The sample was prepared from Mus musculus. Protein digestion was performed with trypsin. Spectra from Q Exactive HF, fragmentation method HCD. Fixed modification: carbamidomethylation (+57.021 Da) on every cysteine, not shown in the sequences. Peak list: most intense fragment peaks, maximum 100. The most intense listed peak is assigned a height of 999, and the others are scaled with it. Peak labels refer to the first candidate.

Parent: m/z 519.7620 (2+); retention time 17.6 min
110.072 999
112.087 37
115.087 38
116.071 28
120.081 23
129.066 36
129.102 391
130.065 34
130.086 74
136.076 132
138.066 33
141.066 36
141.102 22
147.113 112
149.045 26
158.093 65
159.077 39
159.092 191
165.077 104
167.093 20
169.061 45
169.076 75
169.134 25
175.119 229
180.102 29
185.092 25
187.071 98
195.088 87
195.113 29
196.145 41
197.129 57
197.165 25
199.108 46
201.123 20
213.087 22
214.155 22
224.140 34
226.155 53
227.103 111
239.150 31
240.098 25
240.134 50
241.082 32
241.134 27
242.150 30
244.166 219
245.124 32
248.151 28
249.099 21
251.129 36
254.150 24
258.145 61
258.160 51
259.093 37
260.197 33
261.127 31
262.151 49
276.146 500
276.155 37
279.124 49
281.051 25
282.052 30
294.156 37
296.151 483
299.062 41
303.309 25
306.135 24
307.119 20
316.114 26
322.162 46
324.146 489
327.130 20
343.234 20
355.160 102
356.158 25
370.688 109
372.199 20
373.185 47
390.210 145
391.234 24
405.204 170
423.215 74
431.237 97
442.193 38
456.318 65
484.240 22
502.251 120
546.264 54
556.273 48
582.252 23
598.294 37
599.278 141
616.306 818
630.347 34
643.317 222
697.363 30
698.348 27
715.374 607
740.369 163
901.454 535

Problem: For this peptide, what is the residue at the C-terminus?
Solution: It is arginine (R).

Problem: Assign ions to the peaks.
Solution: 175.119: y1 | 262.151: y2 | 390.210: y3 | 616.306: y5 | 715.374: y6 | 901.454: y7 | 324.146: b2 | 423.215: b3 | 158.093: y1-NH3 | 245.124: y2-NH3 | 372.199: y3-H2O | 373.185: y3-NH3 | 598.294: y5-H2O | 599.278: y5-NH3 | 697.363: y6-H2O | 698.348: y6-NH3 | 306.135: b2-H2O | 405.204: b3-H2O | 502.251: b4-H2O | 296.151: a2 | 169.134: int. VP-CO | 197.129: int. VP | 199.108: int. PE-CO | 227.103: int. PE | 355.160: int. PEQ | 442.193: int. PEQS | 110.072: Imm-H | 112.087: Imm-R-NH3 | 159.092: Imm-W

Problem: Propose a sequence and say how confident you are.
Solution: HWVPEQSR (prob. 99%)

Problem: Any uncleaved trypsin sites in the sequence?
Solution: No site was missed.

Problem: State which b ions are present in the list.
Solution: b2 and b3.